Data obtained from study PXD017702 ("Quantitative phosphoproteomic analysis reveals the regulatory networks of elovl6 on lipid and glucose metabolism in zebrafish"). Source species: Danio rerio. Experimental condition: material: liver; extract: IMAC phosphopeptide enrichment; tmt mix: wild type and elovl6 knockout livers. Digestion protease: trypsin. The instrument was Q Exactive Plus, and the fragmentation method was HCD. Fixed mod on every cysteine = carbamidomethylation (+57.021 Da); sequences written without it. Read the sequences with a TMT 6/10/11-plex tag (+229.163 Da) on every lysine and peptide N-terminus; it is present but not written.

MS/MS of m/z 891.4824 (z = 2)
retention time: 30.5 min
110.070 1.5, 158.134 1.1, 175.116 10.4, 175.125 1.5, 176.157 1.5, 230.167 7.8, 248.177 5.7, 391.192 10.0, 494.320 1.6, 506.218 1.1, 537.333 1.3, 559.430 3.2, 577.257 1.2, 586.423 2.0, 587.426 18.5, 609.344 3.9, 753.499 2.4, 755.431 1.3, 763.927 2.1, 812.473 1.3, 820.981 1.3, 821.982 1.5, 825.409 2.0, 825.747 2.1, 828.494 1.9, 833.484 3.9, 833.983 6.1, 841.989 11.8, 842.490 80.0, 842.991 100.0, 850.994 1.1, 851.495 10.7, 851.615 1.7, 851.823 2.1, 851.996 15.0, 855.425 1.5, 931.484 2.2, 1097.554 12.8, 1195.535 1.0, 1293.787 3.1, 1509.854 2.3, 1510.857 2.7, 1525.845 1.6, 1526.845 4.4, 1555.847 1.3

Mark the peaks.
ion	m/z
y1	175.12
y3	391.19
y4	506.22
y5	577.26
y8	931.48
y10	1195.54
b1	587.43
y10-H3PO4	1097.55
b3-H3PO4	753.50
b8-H3PO4	1293.79
b10-H3PO4	1509.85
b10-H3PO4++	755.43
a1	559.43
parent-H3PO4++	842.49
parent-H3PO4++ 13C	842.99
b10-H3PO4 13C	1510.86

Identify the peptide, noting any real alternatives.
KPS(ph)LQIADTDR
Reliability: 99%